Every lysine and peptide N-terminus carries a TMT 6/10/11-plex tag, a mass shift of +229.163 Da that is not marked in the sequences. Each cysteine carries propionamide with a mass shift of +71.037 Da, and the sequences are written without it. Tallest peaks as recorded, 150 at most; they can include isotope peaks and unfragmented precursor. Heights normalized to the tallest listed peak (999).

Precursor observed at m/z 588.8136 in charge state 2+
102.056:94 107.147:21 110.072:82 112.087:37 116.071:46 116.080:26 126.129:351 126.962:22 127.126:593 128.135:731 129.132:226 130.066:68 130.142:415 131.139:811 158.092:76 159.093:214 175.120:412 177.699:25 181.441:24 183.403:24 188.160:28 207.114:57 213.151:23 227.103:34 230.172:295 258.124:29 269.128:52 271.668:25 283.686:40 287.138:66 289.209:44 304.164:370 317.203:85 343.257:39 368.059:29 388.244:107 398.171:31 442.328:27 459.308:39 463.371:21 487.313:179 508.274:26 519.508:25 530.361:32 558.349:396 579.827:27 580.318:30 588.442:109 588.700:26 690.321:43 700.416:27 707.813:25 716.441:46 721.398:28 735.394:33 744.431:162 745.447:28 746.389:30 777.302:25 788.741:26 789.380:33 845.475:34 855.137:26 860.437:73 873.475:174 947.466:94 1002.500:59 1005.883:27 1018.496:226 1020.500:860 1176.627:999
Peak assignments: y1+ 175.120 | y2+ 304.164 | y5+ 690.321 | y6+ 789.380 | y7+ 860.437 | b1+ 317.203 | b2+ 388.244 | b3+ 487.313 | b4+ 558.349 | b5+ 744.431 | b6+ 873.475 | b7+ 1002.500 | y1-NH3+ 158.092 | y2-NH3+ 287.138 | a1+ 289.209 | a3+ 459.308 | a6+ 845.475 | parent+ 1176.627 | internal AW 258.124 | immonium E 102.056 | immonium R-NH3 112.087 | immonium W 159.093 | tag ion 230.172 | reporter 126.129 | reporter 127.126 | reporter 128.135 | reporter 129.132 | reporter 130.142 | reporter 131.139
Peptide call: SAVAWEER
ID confidence: confident
Mods: only the fixed ones
Calculated monoisotopic mass: 1175.6138 Da
Error: -1.0 ppm
Bonds covered: 7 of 7
Source protein: Spectrin beta chain (Sptbn2, Q68FG2)
Location: 2061-2068
Species: Mus musculus
Neutral mass: 1175.613 Da
Residues the ladder does not order: none

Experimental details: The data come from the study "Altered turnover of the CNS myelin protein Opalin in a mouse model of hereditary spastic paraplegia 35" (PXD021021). The sample is from Mus musculus. Recorded for this sample: material: brain myelin; mixed conditions: wild type and FA2H knockout at 6, 13 and 17 months. The enzyme used for digestion was trypsin. Spectra were acquired on LTQ Orbitrap Velos. Where isotope peaks gave a fragment's charge, it was converted to its singly charged m/z.